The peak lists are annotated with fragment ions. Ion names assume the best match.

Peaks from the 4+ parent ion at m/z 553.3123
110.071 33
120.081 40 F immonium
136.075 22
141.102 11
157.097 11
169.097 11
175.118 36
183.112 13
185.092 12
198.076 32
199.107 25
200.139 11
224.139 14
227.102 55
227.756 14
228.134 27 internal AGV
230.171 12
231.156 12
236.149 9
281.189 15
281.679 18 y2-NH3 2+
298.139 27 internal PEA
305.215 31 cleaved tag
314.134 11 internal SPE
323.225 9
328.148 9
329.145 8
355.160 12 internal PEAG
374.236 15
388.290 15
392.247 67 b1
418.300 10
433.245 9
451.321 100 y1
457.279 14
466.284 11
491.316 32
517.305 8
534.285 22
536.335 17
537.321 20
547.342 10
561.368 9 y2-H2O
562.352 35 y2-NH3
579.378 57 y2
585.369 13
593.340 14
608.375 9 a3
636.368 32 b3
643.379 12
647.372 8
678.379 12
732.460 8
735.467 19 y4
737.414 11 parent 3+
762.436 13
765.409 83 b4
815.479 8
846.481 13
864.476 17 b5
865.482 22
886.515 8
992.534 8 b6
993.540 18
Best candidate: [TMTpro]-SPFEVQVSPEAGVQK[TMTpro]
Probability correct: 0.99
PTMs: a TMTpro tag on the N-terminus and a TMTpro tag on K15
Formula: C87[13C]14H162N20[15N]4O30
Theoretical neutral mass: 2209.2240 Da
Mass error: -1.8 ppm
Backbone bonds with an ion: 8 of 14
Protein match: Filamin-C (FLNC, Q14315)
Protein's organism: Homo sapiens
Precursor neutral mass: 2209.220 Da

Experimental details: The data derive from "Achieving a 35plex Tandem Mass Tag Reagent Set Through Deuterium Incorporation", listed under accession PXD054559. Material from Homo sapiens was analysed. Experimental condition: material: cells. The proteins had been digested by trypsin. Method used for fragmentation: HCD.